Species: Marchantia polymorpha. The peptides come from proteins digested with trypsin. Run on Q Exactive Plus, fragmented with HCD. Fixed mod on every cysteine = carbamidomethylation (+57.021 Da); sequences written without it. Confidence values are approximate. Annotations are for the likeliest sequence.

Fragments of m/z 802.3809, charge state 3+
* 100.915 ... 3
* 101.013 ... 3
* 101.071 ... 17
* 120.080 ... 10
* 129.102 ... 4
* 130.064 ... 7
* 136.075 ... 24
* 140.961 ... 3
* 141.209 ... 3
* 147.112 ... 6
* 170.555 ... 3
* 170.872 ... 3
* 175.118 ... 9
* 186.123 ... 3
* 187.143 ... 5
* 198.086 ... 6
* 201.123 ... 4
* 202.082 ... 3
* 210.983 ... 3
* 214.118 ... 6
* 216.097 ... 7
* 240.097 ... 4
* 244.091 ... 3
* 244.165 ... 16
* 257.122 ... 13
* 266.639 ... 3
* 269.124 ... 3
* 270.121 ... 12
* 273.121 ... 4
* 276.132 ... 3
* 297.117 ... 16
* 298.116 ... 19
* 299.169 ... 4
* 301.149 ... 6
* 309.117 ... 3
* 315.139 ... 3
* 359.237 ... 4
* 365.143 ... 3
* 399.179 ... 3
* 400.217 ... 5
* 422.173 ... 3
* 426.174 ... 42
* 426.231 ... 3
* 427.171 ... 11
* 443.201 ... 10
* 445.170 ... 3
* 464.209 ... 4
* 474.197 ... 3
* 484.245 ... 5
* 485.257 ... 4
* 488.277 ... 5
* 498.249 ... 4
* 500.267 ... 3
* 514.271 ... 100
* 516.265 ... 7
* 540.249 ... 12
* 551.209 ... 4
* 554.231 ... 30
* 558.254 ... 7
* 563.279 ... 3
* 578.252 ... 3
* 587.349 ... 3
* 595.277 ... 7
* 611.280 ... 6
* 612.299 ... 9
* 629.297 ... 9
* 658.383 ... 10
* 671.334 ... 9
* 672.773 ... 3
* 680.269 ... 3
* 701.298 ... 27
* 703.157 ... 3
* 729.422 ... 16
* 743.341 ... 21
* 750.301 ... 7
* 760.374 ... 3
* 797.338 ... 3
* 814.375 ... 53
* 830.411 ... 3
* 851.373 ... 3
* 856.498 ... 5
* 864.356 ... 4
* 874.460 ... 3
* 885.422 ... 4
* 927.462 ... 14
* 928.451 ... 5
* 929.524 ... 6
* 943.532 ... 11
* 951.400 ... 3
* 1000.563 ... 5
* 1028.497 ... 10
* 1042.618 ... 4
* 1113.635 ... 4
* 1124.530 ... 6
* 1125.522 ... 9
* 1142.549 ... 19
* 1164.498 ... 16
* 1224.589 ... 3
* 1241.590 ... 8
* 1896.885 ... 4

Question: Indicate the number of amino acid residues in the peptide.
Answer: 21 amino acid residues.

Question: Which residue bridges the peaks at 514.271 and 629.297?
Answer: The step is 115.026; aspartate (D) has residue mass 115.027 and matches it.

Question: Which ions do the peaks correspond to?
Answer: 514.271 is y_5+, 814.375 is y_8+, 426.174 is b_3+, 554.231 is b_4+, 701.298 is b_5+, 136.075 is imm(Y), 743.341 is y_7+, 1142.549 is y_11+, 298.116 is b_2+, 101.071 is imm(Q), 1164.498 is b_9+, 927.462 is y_9+, 257.122 is int. QQ, 270.121 is a_2+, 1028.497 is y_10+, 120.080 is imm(F), 443.201 is int. WQQ, 1125.522 is y_11-NH3+, 175.118 is y_1+, 612.299 is y_12-H2O++, 629.297 is y_6+, 216.097 is int. NT, 301.149 is int. SNV, 611.280 is y_6-H2O+, 214.118 is int. NV, 1124.530 is y_11-H2O+, 198.086 is int. NT-H2O, 400.217 is int. SNVV, 864.356 is b_6+, 464.209 is int. YSNV, 299.169 is int. LAN, 951.400 is b_7+, 797.338 is y_8-NH3+, 276.132 is int. QF, 1224.589 is y_12-NH3+, 186.123 is int. NV-CO, 365.143 is int. YSN, 202.082 is int. SN, 269.124 is int. PGN, 399.179 is y_8-NH3++

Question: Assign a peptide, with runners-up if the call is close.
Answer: [Gln->pyro-Glu]-QWQQFYSNVVNTLANDPGNAR (99%)

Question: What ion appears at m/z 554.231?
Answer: m/z 554.231 corresponds to b_4+, i.e. the first 4 residues (QWQQ), charge 1+.